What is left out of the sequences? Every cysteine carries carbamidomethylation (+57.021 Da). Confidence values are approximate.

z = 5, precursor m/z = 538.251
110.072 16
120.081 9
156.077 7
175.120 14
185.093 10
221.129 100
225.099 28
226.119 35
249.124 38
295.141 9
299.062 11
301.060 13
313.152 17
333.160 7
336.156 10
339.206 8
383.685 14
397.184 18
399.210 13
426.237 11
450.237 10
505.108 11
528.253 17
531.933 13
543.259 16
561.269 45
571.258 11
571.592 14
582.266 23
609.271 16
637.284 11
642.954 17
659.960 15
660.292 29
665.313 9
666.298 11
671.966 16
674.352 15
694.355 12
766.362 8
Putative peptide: TFSPQISTNGPEHQPNGETHESHR [99%]
Modifications: none; Calculated mass: 2686.2120 Da; Share of listed intensity explained: 81%; Backbone bonds with an ion: 13 of 23; Source protein: Calcium-activated chloride channel regulator 2 (CLCA2, Q9UQC9); Protein positions: 838-861; Organism: Homo sapiens; Neutral mass: 2686.219 Da; Residues the ladder does not order: T1-F2, P4-Q5, G10-Q14, P15-E18, S22-H23
Fragment annotation:
175.120	y1+
399.210	y3+
528.253	y4+
665.313	y5+
333.160	y5++
766.362	y6+
383.685	y6++
582.266	y10++
571.258	y15+++
609.271	y16+++
642.954	y17+++
671.966	y18+++
249.124	b2+
336.156	b3+
561.269	b5+
674.352	b6+
637.284	y11-H2O++
543.259	b5-H2O+
221.129	a2+
185.093	SP internal
225.099	SH internal
226.119	PQ internal
295.141	SPQ-H2O internal
313.152	SPQ internal
339.206	PQI internal
397.184	QPNG internal
426.237	SPQI internal
110.072	immonium H
120.081	immonium F
571.592	y15+++ isotope

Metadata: The sample comes from Homo sapiens. Precursors were fragmented using HCD.